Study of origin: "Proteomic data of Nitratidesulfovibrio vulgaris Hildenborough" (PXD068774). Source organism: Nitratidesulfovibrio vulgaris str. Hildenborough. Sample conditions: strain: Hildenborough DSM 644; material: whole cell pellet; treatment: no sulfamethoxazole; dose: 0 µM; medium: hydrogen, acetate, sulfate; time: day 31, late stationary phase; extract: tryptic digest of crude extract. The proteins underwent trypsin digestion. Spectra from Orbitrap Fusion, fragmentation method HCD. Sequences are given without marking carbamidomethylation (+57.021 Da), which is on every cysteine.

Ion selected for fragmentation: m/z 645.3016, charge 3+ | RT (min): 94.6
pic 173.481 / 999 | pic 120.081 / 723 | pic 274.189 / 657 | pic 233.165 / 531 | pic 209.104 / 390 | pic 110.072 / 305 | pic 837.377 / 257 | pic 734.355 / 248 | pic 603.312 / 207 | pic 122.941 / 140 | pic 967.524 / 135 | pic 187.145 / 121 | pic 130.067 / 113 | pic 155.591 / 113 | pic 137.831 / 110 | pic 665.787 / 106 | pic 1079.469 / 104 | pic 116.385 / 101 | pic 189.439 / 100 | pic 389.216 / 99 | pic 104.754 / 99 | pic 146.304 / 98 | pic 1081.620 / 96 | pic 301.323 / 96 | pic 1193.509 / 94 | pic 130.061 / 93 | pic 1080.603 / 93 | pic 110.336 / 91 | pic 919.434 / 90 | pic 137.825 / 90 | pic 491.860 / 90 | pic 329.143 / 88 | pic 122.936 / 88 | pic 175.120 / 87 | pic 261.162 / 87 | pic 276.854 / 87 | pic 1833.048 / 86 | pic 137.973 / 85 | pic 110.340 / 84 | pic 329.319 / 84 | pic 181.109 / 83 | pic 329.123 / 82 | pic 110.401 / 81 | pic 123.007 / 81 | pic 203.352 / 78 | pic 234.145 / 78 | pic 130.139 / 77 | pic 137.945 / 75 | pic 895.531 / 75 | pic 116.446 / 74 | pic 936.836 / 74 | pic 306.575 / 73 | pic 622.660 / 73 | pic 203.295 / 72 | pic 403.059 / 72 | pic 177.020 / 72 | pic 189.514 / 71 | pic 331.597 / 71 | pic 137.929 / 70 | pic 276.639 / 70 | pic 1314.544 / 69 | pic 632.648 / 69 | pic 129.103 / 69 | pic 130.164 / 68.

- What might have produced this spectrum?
  FLTIEHNCGQMVDDVR [0.99]

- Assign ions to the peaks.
  y(1) +R = 175.120 | y(2) +V = 274.189 | y(3) +D = 389.216 | y(5) +VD = 603.312 | y(6) +M = 734.355 | y(8) +GQ = 919.434 | y(9) +C = 1079.469 | y(10) +N = 1193.509 | y(11)++ +H = 665.787 | y(14)++ +TIE = 837.377 | b(2) +FL = 261.162 | a(2) = 233.165 | immonium H = 110.072 | immonium F = 120.081

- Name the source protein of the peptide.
  Pyruvate flavodoxin/ferredoxin oxidoreductase, thiamine diP-binding domain protein (DVU_3349, Q725S5), residues 306 to 321.

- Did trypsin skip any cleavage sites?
  Zero.

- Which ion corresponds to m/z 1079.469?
  m/z 1079.469: y(9), the last 9 residues (CGQMVDDVR), charge 1+.

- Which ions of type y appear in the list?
  y1, y2, y3, y5, y6, y8, y9, y10, y11 and y14.